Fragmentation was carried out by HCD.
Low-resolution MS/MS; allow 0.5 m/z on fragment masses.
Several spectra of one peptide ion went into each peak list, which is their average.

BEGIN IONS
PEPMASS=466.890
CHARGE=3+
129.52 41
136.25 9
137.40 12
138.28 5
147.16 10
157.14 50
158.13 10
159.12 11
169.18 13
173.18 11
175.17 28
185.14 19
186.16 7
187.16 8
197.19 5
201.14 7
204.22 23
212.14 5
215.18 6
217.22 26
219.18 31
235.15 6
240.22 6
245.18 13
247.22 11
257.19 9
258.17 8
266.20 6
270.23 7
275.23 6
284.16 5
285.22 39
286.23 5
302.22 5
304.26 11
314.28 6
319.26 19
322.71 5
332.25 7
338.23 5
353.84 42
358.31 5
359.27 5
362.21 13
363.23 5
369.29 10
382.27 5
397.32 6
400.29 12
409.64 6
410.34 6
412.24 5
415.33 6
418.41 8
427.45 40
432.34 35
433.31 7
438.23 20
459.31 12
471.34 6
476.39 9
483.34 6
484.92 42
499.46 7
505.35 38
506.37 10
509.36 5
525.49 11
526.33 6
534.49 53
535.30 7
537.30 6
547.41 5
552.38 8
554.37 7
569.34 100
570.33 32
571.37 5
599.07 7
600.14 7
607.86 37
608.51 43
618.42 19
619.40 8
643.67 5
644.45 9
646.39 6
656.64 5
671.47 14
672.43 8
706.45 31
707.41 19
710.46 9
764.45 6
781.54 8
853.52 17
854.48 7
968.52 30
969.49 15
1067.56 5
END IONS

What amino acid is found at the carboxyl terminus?
R, that is, arginine.

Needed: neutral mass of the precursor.
1397.648 Da, the result of (m/z minus 1.00728) times 3.

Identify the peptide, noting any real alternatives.
SPFVDFHHQER (firm, 99%)

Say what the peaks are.
175.17 = y1, 304.26 = y2, 432.34 = y3, 569.34 = y4, 706.45 = y5, 353.84 = y5^2, 853.52 = y6, 427.45 = y6^2, 968.52 = y7, 484.92 = y7^2, 1067.56 = y8, 534.49 = y8^2, 607.86 = y9^2, 438.23 = y10^3, 185.14 = b2, 332.25 = b3, 418.41 = y6-H2O^2, 525.49 = y8-H2O^2, 314.28 = b3-H2O, 157.14 = a2 or y1-H2O, 285.22 = y6^3 or y4^2, 433.31 = y3 isotope, 570.33 = y4 isotope, 854.48 = y6 isotope, 969.49 = y7 isotope